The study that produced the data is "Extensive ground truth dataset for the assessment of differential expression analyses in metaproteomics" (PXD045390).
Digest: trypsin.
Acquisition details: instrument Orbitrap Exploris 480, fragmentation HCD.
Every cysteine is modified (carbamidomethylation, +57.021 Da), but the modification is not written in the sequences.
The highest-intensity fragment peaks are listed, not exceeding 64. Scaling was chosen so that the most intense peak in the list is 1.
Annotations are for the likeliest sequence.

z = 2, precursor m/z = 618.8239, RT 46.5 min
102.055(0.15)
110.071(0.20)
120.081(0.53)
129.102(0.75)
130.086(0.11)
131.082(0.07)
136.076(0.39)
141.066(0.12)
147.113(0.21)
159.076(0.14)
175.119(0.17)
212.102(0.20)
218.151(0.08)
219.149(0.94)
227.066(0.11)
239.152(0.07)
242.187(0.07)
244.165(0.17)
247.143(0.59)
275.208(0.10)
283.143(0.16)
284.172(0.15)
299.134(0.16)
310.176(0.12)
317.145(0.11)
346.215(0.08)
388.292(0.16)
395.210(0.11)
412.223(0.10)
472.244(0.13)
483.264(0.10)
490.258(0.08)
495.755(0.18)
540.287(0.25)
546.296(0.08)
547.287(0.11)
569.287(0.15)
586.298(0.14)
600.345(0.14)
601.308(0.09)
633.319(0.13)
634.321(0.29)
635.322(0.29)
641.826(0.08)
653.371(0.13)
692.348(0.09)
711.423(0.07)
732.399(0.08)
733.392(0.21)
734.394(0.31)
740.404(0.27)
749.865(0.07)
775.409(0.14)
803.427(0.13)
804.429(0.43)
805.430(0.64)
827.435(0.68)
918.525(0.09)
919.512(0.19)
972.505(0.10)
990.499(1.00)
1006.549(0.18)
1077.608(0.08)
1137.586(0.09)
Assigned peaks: Imm-H 110.071, Imm-F 120.081, y1-H2O 129.102, y1-NH3 130.086, Imm-Y 136.076, y1 147.113, y2 218.151, a2 219.149, b2 247.143, y4 483.264, y9(2+) 495.755, y5 540.287, y10(2+) 569.287, y6 653.371, y7 740.404, y8 827.435, y9 990.499
Likeliest peptide: VFYSSLGHQAK
Confidence: 99%
Chemical formula: C57H85N15O16
Calculated mass: 1235.6299 Da
Explained intensity: 48%
Residues the ladder does not order: H8-Q9